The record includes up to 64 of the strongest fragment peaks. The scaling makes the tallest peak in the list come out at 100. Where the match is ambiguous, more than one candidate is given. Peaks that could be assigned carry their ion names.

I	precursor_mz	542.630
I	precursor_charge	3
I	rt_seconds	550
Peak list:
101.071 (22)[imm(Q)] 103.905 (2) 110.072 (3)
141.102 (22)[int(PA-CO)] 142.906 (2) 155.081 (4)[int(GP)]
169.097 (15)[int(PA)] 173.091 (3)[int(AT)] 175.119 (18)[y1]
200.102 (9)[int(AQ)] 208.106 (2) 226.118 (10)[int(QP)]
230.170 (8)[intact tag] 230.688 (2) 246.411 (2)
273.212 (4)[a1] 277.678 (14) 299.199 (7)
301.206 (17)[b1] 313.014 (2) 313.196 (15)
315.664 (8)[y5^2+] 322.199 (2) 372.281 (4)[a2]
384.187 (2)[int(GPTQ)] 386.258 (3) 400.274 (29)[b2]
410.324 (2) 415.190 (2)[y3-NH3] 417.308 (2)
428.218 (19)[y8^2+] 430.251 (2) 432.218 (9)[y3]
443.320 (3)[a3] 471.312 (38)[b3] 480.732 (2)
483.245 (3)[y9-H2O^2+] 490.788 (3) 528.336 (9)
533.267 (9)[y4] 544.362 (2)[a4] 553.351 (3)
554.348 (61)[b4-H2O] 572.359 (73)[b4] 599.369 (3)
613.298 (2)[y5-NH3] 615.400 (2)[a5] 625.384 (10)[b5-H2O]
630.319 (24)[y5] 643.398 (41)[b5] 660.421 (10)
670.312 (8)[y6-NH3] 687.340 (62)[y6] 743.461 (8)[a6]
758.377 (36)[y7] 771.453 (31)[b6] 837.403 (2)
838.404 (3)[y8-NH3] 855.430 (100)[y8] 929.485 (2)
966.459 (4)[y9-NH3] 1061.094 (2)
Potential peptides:
  (+229.16)-AVATAQPAGPTQER (99%)
Cleavages seen: 12 of 13
Order not shown by the fragments: Q12-E13

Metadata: The sample was prepared from Qipengyuania flava. The sample: strain: 21-3; genome: CP032228; material: cells; genotype: wild type; medium: 2216E marine broth in artificial seawater. The protein sample was treated with trypsin for digestion. The measurements used Q Exactive Plus as the mass spectrometer and HCD for fragmentation.